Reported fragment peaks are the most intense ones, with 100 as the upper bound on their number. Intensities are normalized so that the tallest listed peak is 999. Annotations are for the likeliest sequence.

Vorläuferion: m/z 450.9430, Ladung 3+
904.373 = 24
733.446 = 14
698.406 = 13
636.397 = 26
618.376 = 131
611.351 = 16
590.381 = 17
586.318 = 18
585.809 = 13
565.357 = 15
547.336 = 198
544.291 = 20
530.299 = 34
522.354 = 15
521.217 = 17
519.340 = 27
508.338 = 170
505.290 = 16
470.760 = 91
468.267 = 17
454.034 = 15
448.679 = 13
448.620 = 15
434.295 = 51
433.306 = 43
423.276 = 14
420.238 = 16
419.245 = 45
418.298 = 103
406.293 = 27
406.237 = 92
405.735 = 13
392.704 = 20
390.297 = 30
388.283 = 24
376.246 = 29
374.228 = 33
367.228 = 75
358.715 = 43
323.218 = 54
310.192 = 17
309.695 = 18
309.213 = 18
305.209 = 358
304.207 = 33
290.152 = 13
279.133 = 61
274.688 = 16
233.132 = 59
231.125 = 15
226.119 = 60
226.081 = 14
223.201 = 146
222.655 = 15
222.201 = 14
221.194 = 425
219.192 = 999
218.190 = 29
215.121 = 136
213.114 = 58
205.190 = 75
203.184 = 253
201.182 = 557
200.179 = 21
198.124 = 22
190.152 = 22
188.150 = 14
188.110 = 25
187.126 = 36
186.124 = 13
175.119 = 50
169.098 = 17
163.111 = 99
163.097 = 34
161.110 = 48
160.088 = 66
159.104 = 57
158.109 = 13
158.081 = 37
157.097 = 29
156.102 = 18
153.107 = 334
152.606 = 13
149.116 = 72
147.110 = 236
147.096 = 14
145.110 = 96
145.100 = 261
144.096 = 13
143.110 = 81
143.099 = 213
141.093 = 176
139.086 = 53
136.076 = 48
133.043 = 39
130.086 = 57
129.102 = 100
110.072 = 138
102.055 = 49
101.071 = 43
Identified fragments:
508.34,y2 +GK[iTRAQ8plex]
636.40,y3 +Q
733.45,y4 +P
367.23,y4^2+
418.30,b1 +[iTRAQ8plex]-L
547.34,b2 +E
618.38,b3 +A
433.31,y1-18
434.30,y1-17
310.19,y3-17^2+
358.72,y4-17^2+
390.30,a1
519.34,a2
590.38,a3
101.07,imm(Q)
102.06,imm(E)
Candidate: [iTRAQ8plex]-LEAPQGK[iTRAQ8plex] 90%
Mods: an iTRAQ 8-plex tag on the N-terminus and an iTRAQ 8-plex tag on K7 | Formula: C46[13C]14H103N15[15N]2O17 | Theoretical neutral mass: 1349.8128 Da | Mass error: -4.2 ppm | Matched intensity: 13% | Protein match: aconitate hydratase (C7M84_008643, A0A3R7P1M2) | Residues: 788-794 | Protein's organism: Penaeus vannamei

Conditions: Sample: Penaeus vannamei. Sample details: material: hepatopancreas; treatment: white spot syndrome virus infection; time: 12 h post infection. The digestion used trypsin. Instrument: Q Exactive HF.